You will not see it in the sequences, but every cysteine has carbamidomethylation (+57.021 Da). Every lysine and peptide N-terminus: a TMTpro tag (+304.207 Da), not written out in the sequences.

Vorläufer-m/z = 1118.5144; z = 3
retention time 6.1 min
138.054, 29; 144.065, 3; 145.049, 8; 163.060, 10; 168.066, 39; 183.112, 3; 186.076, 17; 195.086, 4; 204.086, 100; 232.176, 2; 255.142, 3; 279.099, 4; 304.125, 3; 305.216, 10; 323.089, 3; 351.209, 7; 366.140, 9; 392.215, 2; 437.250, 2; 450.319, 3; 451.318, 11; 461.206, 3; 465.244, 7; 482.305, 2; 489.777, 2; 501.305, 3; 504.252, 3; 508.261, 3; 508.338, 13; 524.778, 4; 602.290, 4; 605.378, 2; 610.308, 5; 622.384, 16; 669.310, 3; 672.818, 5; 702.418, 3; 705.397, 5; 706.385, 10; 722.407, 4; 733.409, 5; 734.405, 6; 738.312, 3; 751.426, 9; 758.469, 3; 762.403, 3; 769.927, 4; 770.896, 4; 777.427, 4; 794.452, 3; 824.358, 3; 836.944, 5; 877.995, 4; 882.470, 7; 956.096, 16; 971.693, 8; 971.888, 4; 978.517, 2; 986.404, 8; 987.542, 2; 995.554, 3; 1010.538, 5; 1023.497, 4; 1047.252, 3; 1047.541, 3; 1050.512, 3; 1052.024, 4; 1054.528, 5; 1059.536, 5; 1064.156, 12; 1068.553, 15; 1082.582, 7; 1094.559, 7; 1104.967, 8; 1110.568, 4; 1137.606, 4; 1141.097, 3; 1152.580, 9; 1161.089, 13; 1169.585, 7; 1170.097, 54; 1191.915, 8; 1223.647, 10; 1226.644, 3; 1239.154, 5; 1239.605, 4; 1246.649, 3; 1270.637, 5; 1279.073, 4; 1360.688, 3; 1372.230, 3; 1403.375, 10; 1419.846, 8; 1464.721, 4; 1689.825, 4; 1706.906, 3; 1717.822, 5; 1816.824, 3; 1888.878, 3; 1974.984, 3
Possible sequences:
1. CIQAN[Glycan:HexNAc2Hex5]YSLMENGK isolated at M+1 (90%)
Formula: C125[13C]14H228N22[15N]4O63S2
Monoisotopic mass: 3351.5229 Da
Bond coverage: 10 of 12
Protein's organism: Homo sapiens
Observed mass: 3352.521 Da (M+1 peak)
Residues whose order the peaks leave open: I2-Q3, N5-Y6
Peak identities: 138.054 -> HexNAc fragment, 144.065 -> HexNAc fragment, 168.066 -> HexNAc-2H2O, 186.076 -> HexNAc-H2O, 204.086 -> HexNAc, 305.216 -> intact tag, 366.140 -> HexHexNAc, 437.250 -> a1, 451.318 -> y1, 461.206 -> SLME internal, 465.244 -> b1, 508.338 -> y2, 622.384 -> y3, 706.385 -> b3, 733.409 -> y4-H2O, 734.405 -> y4-NH3, 751.426 -> y4, 770.896 -> y11-H2O++, 777.427 -> b4, 882.470 -> y5, 978.517 -> y6-NH3, 995.554 -> y6, 1054.528 -> b6, 1068.553 -> Y0++, 1082.582 -> y7, 1170.097 -> Y1++

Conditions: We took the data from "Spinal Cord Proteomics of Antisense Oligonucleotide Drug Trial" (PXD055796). The sample analysed here came from Homo sapiens. Sample details: run type: fraction series; material: spinal cord tissue; extract: high-pH reversed-phase peptide fraction; fraction: 86. The digest was prepared with trypsin. Setup: Orbitrap Astral, HCD.